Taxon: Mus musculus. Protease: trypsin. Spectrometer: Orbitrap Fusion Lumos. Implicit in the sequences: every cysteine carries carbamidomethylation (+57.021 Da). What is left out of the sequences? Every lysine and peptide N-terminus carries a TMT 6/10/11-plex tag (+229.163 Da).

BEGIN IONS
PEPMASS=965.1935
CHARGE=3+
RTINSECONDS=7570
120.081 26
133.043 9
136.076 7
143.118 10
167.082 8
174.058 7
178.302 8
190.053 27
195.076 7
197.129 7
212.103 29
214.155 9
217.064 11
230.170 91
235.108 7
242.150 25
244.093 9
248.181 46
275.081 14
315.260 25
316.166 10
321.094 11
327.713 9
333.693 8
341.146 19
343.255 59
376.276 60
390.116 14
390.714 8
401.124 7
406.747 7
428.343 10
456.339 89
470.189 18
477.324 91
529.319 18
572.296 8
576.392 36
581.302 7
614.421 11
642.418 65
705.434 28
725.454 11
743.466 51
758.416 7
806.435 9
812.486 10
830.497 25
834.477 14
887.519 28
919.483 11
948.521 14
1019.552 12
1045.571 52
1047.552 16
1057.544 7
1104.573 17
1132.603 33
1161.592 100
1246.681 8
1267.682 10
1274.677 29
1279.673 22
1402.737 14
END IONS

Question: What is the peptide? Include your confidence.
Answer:
- IIWTSGCGGLQLVFSPNEEVTK | confident

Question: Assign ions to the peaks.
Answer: {"b9": 1161.59, "y2": 477.32, "intact tag": 230.17, "b2": 456.34, "b3": 642.42, "y1": 376.28, "b1": 343.26, "y7": 1045.57, "b4": 743.47, "y3": 576.39, "y8": 1132.60, "b10": 1274.68, "PN internal": 212.10, "y4": 705.43, "b6": 887.52, "imm. F": 120.08, "LQ internal": 242.15, "a1": 315.26, "b5": 830.50, "y9": 1279.67, "PNE internal": 341.15, "PNEE internal": 470.19, "b8": 1104.57, "b7": 1047.55, "y5": 834.48, "b11": 1402.74, "GCG internal": 275.08, "y6": 948.52, "a7": 1019.55, "a3": 614.42, "b4-H2O": 725.45, "a2": 428.34, "b5-H2O": 812.49, "LQ-CO internal": 214.16, "NE internal": 244.09, "imm. C(cam)": 133.04, "a10": 1246.68, "FS internal": 235.11}

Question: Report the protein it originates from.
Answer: Ubiquitin carboxyl-terminal hydrolase 9X (Usp9x, P70398), residues 1245 to 1266.

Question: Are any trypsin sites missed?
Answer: Missed sites: 0.